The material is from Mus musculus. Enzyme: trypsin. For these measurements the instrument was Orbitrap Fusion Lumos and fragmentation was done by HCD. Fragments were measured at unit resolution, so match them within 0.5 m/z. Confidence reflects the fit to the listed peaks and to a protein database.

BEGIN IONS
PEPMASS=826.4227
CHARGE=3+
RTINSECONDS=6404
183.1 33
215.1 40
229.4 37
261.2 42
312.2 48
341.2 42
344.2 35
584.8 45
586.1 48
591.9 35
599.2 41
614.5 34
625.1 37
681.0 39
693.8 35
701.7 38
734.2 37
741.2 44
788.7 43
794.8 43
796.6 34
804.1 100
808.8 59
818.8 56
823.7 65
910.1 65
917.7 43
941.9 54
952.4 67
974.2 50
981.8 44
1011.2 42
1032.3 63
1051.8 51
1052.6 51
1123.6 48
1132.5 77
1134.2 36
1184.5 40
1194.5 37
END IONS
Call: VDEATSGLIRELAAVEDELYQR [strong]
Modifications: none | Molecular formula: C106H173N29O39 | Calculated mass: 2476.2445 Da | Matched intensity: 24% | Backbone bonds with an ion: 7 of 21 | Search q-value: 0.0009 | Protein match: BRD4-interacting chromatin-remodeling complex-associated protein (Bicra, F8VPZ9) | Protein positions: 1435-1456 | Species: Mus musculus
Interpreted peaks: y6 at 823.7, y7 at 952.4, y8 at 1051.8, y13²⁺ at 796.6, y17²⁺ at 981.8, y18²⁺ at 1032.3, y20²⁺ at 1132.5, b2 at 215.1